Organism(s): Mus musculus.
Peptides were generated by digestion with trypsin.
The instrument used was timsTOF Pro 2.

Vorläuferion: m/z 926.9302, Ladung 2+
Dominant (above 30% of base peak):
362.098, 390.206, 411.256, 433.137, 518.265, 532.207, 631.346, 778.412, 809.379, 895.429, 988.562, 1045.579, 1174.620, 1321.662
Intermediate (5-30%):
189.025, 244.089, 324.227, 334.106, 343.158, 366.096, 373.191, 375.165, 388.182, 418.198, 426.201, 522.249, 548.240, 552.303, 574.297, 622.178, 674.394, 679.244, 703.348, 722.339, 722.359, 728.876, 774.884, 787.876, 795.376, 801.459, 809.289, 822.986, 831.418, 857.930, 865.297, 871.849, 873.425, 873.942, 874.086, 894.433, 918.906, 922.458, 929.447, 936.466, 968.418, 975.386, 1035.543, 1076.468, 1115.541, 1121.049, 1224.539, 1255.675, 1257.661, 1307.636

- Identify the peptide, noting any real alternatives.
  [+42.0106]-M[+15.9949]DGAVM[+15.9949]EGPLFLQSQR, 99%

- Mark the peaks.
  532.21 b5, 433.14 b4, 362.10 b3, 1045.58 y9, 988.56 y8, 518.27 y4, 778.41 y6, 390.21 y3, 1321.66 y11, 631.35 y5, 1174.62 y10, 244.09 int. DGA, 334.11 a3, 679.24 b6, 774.88 y14 2+, 343.16 int. DGAV, 865.30 b8, 375.17 int. GAVM[+15.9949]

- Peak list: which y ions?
  y3, y4, y5, y6, y8, y9, y10, y11 and y14.

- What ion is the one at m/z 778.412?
  The peak at m/z 778.412 is assigned to y6, which represents the last 6 residues (FLQSQR), charge 1+.

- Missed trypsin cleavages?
  No missed cleavages.

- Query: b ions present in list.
  b3, b4, b5, b6 and b8.